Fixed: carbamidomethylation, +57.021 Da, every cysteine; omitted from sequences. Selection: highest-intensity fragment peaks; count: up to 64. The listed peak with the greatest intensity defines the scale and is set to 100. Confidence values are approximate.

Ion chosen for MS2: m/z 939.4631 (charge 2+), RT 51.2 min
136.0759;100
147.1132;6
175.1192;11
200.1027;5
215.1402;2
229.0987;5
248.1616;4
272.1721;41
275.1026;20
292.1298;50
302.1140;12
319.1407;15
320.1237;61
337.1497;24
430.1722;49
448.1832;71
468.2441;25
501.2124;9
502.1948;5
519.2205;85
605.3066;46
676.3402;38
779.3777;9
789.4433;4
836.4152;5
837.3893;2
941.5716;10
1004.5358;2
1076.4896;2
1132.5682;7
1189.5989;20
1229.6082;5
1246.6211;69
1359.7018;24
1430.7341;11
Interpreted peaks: 147.11: y1 +K | 248.16: y2 +T | 468.24: y4 +GY | 605.31: y5 +H | 676.34: y6 +A | 1132.57: y11 | 1189.60: y12 +G | 1246.62: y13 +G | 1359.70: y14 +L | 1430.73: y15 +A | 320.12: b2 +[Formyl]-QY | 448.18: b3 +Q | 519.22: b4 +A | 1229.61: y13-NH3 | 302.11: b2-H2O | 430.17: b3-H2O | 501.21: b4-H2O | 502.19: b4-NH3 | 292.13: a2 | 200.10: internal-QA | 215.14: internal-TI | 136.08: immonium Y
Top candidate: [Formyl]-QYQALGGGANTIAHGYTK [likely]

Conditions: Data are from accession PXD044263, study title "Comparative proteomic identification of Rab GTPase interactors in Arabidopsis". The sample is from Arabidopsis thaliana. Cleavage enzyme: trypsin. Tandem mass spectra were obtained on Q Exactive.